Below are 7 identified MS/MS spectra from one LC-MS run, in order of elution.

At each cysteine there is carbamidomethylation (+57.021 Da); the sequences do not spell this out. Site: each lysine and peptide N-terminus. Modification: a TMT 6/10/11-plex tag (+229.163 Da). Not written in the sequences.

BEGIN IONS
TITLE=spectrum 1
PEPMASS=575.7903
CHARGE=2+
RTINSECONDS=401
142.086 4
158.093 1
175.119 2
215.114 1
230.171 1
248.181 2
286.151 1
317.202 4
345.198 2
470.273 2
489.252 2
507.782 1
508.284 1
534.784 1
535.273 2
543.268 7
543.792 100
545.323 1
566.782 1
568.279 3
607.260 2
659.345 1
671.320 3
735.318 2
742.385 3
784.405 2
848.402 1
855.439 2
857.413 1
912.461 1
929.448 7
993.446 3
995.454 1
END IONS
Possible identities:
  DM[Oxidation]DQIAGR [0.90]
Mass error: +0.8 ppm
Protein: Small ribosomal subunit protein eS19 (CHLRE_02g106600v5, A8I403)
Matched peaks:
- 543.792: prec-CH4SO++
- 317.202: a(1)
- 671.320: b(4)-CH4SO
- 742.385: y(7)-CH4SO
- 607.260: b(3)
- 175.119: y(1)
- 784.405: b(5)-CH4SO
- 345.198: b(1)
- 735.318: b(4)
- 855.439: b(6)-CH4SO
- 230.171: intact tag
- 912.461: b(7)-CH4SO
- 659.345: y(6)
- 286.151: y(3)-NH3
- 215.114: y(2)-NH3
- 158.093: y(1)-NH3
- 566.782: prec-H2O++
- 848.402: b(5)

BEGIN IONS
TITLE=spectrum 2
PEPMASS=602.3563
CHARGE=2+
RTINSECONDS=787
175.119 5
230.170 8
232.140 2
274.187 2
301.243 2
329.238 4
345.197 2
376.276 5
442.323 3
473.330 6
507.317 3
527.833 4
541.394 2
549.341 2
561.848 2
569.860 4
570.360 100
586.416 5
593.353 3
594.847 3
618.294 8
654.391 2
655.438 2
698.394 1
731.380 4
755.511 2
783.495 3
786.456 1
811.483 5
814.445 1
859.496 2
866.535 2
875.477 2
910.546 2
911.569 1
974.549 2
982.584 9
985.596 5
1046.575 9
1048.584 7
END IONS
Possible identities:
  VIVNQM[Oxidation]VR [0.90]
Mass error: -2.3 ppm
Protein: DNA-directed RNA polymerase subunit beta N-terminal section (rpoB1, Q8HTL6)
Matched peaks:
- 570.360: prec-CH4SO++
- 230.170: intact tag
- 811.483: y(7)-CH4SO
- 175.119: y(1)
- 329.238: b(1)
- 783.495: b(5)
- 442.323: b(2)
- 593.353: prec-H2O++
- 875.477: y(7)
- 301.243: a(1)
- 541.394: b(3)
- 655.438: b(4)
- 274.187: y(2)
- 866.535: b(6)-CH4SO
- 698.394: y(6)-CH4SO

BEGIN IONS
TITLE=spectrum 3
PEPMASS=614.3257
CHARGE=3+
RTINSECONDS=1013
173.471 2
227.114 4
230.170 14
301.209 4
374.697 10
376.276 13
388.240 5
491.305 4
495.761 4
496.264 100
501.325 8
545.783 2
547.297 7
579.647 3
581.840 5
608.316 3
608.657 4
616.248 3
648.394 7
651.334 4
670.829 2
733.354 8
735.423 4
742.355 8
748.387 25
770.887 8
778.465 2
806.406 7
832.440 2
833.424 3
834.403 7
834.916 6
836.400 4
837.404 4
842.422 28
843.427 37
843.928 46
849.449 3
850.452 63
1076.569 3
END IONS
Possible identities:
  ASLFSDSRPCDK [0.99]
Mass error: -0.1 ppm
Protein: Leucine-rich repeat-containing N-terminal plant-type domain-containing protein (CHLRE_13g584450v5, A0A2K3D0L8)
Matched peaks:
- 496.264: y(6)++
- 850.452: b(6)
- 748.387: y(4)
- 230.170: intact tag
- 376.276: y(1)
- 374.697: y(4)++
- 733.354: b(11)++
- 501.325: b(3)
- 770.887: y(11)++
- 547.297: b(8)++
- 648.394: b(4)
- 388.240: b(2)
- 608.657: prec-NH3+++
- 651.334: y(3)
- 301.209: b(1)
- 735.423: b(5)
- 491.305: y(2)
- 1076.569: b(8)-NH3
- 670.829: y(9)++
- 832.440: b(6)-H2O

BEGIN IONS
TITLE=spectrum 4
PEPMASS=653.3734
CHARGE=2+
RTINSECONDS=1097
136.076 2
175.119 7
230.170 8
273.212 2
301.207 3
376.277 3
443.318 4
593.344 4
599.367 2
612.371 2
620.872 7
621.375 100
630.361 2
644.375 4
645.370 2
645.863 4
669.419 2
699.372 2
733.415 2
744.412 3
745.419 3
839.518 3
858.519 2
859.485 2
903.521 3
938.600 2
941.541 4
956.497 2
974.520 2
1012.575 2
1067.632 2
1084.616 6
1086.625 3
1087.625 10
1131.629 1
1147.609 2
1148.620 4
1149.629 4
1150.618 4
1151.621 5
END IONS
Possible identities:
  AM[Oxidation]ITALGVER [0.90]
Mass error: -0.2 ppm
Protein: EGF-like domain-containing protein (CHLRE_15g635950v5, A0A2K3CWF9)
Matched peaks:
- 621.375: prec-CH4SO++
- 230.170: intact tag
- 175.119: y(1)
- 644.375: y(6)
- 941.541: y(9)-CH4SO
- 745.419: y(7)
- 839.518: b(7)-CH4SO
- 903.521: b(7)
- 301.207: b(1)
- 273.212: a(1)
- 1067.632: b(9)-CH4SO
- 733.415: b(5)
- 1131.629: b(9)

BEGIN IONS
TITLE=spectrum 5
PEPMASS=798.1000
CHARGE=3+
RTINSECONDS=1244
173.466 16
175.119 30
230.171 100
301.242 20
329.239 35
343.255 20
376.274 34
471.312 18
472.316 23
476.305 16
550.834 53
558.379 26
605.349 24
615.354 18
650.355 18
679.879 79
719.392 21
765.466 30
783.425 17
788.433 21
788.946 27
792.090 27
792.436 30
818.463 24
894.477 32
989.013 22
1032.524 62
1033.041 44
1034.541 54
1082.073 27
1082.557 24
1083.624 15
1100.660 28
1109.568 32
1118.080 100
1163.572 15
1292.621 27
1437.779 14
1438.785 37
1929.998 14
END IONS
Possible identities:
  VFEGGVTDEEPTKEQLR [0.99]
Mass error: +3.9 ppm
Protein: leucine--tRNA ligase (CHLRE_13g578451v5, A0A2K3D070)
Matched peaks:
- 230.171: intact tag
- 679.879: y(9)++
- 1032.524: y(16)++
- 1034.541: b(8)
- 550.834: y(7)++
- 329.239: b(1)
- 894.477: y(14)++
- 175.119: y(1)
- 1100.660: y(7)
- 1292.621: b(10)
- 792.090: prec-H2O+++
- 818.463: b(6)
- 605.349: b(3)
- 989.013: b(14)++
- 719.392: b(5)
- 301.242: a(1)
- 615.354: y(8)++
- 476.305: b(2)
- 1163.572: b(9)
- 1083.624: y(7)-NH3

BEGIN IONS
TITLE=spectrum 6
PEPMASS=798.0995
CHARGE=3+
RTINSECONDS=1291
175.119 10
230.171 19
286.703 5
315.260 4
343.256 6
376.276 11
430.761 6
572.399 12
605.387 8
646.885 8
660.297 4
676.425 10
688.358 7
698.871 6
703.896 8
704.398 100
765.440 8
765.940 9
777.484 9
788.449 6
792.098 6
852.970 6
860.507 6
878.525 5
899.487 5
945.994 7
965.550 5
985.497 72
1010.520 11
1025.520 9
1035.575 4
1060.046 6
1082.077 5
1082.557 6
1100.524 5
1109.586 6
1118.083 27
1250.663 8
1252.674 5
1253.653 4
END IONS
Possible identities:
  LTSQKFEDPAEGEEVVR [0.99]
Mass error: +3.3 ppm
Protein: H(+)-transporting two-sector ATPase (CHLRE_10g461050v5, A8I164)
Matched peaks:
- 704.398: b(8)++
- 985.497: y(9)
- 230.171: intact tag
- 1010.520: b(14)++
- 175.119: y(1)
- 1025.520: y(16)++
- 646.885: b(7)++
- 945.994: b(13)++
- 688.358: y(6)
- 1109.586: b(16)++
- 792.098: prec-H2O+++
- 343.256: b(1)
- 852.970: b(11)++
- 788.449: b(10)++
- 1060.046: b(15)++
- 1100.524: y(10)
- 315.260: a(1)

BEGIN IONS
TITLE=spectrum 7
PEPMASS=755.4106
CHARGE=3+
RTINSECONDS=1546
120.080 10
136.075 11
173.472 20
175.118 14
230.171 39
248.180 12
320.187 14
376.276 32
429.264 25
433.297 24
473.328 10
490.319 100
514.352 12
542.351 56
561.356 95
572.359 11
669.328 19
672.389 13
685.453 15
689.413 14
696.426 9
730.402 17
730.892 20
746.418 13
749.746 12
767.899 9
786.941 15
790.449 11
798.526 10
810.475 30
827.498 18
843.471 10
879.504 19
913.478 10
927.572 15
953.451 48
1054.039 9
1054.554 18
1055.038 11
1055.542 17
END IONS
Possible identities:
  TLQIIEPELDEDGRPGPR [0.90]
Mass error: +3.9 ppm
Protein: Uncharacterized protein (CHLRE_01g051750v5, A0A2K3E840)
Matched peaks:
- 230.171: intact tag
- 669.328: y(12)++
- 927.572: b(6)
- 320.187: y(6)++
- 175.118: y(1)
- 572.359: b(3)
- 798.526: b(5)

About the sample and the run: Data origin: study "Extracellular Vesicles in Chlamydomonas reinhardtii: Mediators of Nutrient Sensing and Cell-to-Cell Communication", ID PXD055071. The specimen is from Chlamydomonas reinhardtii. Experimental condition: material: extracellular vesicles from culture medium. Enzyme: trypsin. The mass spectrometer used was Orbitrap Fusion, with HCD as the fragmentation method.